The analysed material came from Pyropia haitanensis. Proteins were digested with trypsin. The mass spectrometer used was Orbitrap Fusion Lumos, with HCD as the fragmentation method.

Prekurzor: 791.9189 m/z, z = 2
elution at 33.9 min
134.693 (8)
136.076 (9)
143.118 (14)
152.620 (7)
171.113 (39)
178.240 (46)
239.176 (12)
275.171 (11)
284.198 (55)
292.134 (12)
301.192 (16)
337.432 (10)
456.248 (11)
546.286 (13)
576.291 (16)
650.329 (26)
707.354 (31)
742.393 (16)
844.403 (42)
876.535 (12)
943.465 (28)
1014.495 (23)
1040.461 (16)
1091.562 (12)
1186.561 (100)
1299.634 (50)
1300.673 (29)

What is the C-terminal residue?
That is lysine (K).

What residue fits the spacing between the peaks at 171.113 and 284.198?
Here the gap is 113.085, a match for leucine or isoleucine (L/I) with its residue mass of 113.084.

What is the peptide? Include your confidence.
VAILGDAVHMTEAQK, almost certain

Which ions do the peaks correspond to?
143.118 a2
171.113 b2
275.171 y2
284.198 b3
576.291 y5
650.329 y12(2+)
742.393 y14(2+)
844.403 y7
943.465 y8
1014.495 y9
1186.561 y11
1299.634 y12

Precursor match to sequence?
+3.0 ppm, based on a calculated m/z of 791.9165.